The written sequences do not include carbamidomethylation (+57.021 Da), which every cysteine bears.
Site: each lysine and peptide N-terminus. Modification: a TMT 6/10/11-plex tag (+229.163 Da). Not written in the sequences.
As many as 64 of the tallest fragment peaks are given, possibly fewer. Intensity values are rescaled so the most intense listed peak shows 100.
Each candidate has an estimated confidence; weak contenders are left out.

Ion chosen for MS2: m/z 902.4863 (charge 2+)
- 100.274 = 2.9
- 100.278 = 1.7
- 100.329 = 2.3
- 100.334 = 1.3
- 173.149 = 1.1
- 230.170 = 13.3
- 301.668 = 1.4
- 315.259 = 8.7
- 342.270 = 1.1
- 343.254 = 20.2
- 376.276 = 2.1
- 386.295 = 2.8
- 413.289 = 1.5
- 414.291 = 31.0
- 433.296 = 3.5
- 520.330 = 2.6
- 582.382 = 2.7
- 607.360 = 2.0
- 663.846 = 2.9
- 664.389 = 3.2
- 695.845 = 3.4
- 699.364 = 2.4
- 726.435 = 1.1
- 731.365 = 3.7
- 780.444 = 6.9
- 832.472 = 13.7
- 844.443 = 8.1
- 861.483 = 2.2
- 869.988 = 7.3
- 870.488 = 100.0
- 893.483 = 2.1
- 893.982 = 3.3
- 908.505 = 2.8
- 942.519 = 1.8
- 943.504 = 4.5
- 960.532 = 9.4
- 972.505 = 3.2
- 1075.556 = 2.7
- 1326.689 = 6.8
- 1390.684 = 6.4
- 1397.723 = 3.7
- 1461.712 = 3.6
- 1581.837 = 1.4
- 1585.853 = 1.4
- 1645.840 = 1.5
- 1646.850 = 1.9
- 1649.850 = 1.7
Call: IAPAM[+15.9949]DQPAGSSGK (very high)
PTMs: oxidation on M5
Elemental formula: C71[13C]8H132N18[15N]2O25S
Intensity explained: 90%
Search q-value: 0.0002
Organism: Oceanidesulfovibrio marinus
Neutral mass: 1802.958 Da
Labelled peaks: 870.488 precursor-CH4SO++, 414.291 b2, 343.254 b1, 832.472 y7, 230.170 cleaved tag, 960.532 y8, 315.259 a1, 844.443 b6, 780.444 b6-CH4SO, 1326.689 y12-CH4SO, 1390.684 y12, 943.504 y8-NH3, 1397.723 y13-CH4SO, 731.365 y13++, 1461.712 y13, 433.296 y2, 695.845 y12++, 893.982 precursor-NH3++, 972.505 b7, 664.389 y5, 663.846 y12-CH4SO++, 386.295 a2, 908.505 b7-CH4SO, 582.382 b4, 1075.556 y9, 520.330 y3, 699.364 y13-CH4SO++, 376.276 y1, 893.483 precursor-H2O++, 607.360 y4, 942.519 y8-H2O

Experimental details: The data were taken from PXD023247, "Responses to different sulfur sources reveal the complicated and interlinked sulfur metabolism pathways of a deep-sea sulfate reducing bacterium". The sample derives from Oceanidesulfovibrio marinus. Sample conditions: run type: fraction series; strain: CS1; material: cells. Digested with trypsin. Measured on Q Exactive Plus (HCD).